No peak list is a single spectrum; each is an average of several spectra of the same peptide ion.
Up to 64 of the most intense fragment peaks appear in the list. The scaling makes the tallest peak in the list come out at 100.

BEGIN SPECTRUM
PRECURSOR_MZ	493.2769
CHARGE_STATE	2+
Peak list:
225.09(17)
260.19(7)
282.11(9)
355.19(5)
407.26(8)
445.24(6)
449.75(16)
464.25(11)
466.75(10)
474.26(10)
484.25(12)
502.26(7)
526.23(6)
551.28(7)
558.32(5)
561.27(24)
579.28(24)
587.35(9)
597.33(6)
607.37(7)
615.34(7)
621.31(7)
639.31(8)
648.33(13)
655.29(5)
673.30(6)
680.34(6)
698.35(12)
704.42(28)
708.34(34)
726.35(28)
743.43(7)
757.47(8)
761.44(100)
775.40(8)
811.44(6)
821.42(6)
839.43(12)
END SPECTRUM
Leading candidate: SHGPLSFLK
Est. probability: 0.99
Chemical formula: C46H72N12O12 | Calculated monoisotopic mass: 984.5393 Da | Explained intensity: 73% | Bonds covered: 7 of 8 | Order not shown by the fragments: L5-S6
Peak identities:
b2 225.09
y2 260.19
b3 282.11
GPLS internal 355.19
y3 407.26
PLSF internal 445.24
y8^2 449.75
a6 551.28
PLSFL internal 558.32
b6-18 561.27
b6 579.28
y5 607.37
a7 698.35
y6 704.42
b7-18 708.34
b7 726.35
y7-18 743.43
y7 761.44
a8 811.44
b8-18 821.42
b8 839.43

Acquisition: This one is from Zea mays. The spectra were recorded with CID fragmentation.